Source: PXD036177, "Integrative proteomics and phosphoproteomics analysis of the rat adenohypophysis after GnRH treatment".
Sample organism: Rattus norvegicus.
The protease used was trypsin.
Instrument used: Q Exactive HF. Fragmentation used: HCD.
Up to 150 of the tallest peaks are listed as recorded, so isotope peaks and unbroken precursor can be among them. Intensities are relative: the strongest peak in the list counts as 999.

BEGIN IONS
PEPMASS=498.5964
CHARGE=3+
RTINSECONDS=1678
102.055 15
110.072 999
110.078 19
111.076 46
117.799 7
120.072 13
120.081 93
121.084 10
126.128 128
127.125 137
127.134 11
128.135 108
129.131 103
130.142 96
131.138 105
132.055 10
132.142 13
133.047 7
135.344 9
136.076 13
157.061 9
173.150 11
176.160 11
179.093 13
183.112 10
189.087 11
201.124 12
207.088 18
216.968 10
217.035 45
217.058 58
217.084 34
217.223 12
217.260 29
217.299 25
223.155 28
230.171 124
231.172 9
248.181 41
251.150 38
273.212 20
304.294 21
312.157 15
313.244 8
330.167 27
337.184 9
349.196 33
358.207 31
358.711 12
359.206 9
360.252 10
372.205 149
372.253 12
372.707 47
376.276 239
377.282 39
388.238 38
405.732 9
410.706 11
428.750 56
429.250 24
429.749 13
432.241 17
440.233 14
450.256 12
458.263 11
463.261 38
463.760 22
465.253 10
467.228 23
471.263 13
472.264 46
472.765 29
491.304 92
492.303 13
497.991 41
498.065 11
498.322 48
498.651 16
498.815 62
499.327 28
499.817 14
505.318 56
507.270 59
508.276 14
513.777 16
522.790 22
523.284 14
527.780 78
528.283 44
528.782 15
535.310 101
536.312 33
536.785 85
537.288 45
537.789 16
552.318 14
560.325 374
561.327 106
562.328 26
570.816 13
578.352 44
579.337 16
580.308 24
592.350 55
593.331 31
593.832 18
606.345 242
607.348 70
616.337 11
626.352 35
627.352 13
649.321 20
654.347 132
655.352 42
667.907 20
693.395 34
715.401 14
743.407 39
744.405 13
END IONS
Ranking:
- [+229.1629]-YGGFM[+15.9949]TSEK[+229.1629]	firm
Modifications: a TMT 6/10/11-plex tag on the N-terminus, oxidation on M5 and a TMT 6/10/11-plex tag on K9; Formula: C61[13C]8H106N12[15N]2O20S; Calculated mass: 1492.7638 Da; Share of listed intensity explained: 29%; Cleavages seen: 7 of 8; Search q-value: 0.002; Source protein: Pro-opiomelanocortin (Pomc, P01194); Location: 205-213; Neutral mass: 1492.767 Da; Residues whose order the peaks leave open: Y1-G2
Fragment ions:
- 102.055: Imm-E
- 120.081: Imm-F
- 121.084: Imm-F+i
- 126.128: reporter ion
- 127.125: reporter ion
- 127.134: reporter ion
- 128.135: reporter ion
- 129.131: reporter ion
- 130.142: reporter ion
- 131.138: reporter ion
- 132.142: reporter ion+i
- 136.076: Imm-Y
- 230.171: intact tag
- 231.172: intact tag+i
- 376.276: y1
- 377.282: y1+i
- 432.241: b2-H2O
- 450.256: b2
- 505.318: y2
- 507.270: b3
- 508.276: b3+i
- 592.350: y3
- 626.352: a4
- 627.352: a4+i
- 654.347: b4
- 655.352: b4+i
- 693.395: y4